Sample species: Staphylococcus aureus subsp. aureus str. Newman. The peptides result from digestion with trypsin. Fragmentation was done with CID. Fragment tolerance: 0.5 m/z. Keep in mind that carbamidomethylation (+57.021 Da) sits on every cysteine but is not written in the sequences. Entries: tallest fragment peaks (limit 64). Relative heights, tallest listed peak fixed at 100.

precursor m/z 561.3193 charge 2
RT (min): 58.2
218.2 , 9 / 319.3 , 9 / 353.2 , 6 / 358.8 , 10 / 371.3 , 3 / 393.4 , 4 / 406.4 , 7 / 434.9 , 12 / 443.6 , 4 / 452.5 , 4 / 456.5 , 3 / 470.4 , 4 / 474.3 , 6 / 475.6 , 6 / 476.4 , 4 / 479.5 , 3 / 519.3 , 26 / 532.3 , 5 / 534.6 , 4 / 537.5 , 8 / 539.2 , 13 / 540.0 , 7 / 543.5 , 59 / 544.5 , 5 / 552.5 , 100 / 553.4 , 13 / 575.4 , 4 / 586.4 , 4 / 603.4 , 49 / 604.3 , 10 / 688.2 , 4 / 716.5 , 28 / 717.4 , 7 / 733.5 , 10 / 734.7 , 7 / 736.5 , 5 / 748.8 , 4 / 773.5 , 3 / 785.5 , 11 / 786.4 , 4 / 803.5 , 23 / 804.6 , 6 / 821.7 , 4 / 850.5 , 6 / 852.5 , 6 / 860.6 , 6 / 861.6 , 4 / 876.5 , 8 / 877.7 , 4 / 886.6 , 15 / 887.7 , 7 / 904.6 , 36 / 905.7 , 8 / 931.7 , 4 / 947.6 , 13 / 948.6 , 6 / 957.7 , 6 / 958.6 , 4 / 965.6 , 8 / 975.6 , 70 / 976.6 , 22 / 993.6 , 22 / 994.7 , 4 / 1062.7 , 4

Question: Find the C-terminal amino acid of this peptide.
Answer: Lysine, written K.

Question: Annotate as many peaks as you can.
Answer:
- y2+, 218.2
- y3+, 319.3
- b6++, 358.8
- y4+, 406.4
- b4-H2O+, 456.5
- b4+, 474.3
- y5+, 519.3
- precursor-H2O++, 552.5
- a5+, 575.4
- b5-NH3+, 586.4
- b5+, 603.4
- b5+ isotope, 604.3
- b6+, 716.5
- b6+ isotope, 717.4
- b7-H2O+, 785.5
- b7+, 803.5
- b7+ isotope, 804.6
- y8+, 852.5
- a8+, 876.5
- b8-H2O+, 886.6
- b8+, 904.6
- b8+ isotope, 905.7
- y9-H2O+ or a9+, 947.6
- y9+, 965.6
- b9+, 975.6
- b9+ isotope, 976.6

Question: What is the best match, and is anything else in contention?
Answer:
1. RLGFELSTAK - secure, 99%

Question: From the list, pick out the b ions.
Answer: b4, b5, b6, b7, b8 and b9.

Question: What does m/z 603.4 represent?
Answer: The peak at m/z 603.4 is the ion b5+, which here means the first 5 residues (RLGFE), charge 1+.

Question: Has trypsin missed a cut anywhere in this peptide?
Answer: The chain stayed uncut after R1, which makes 1.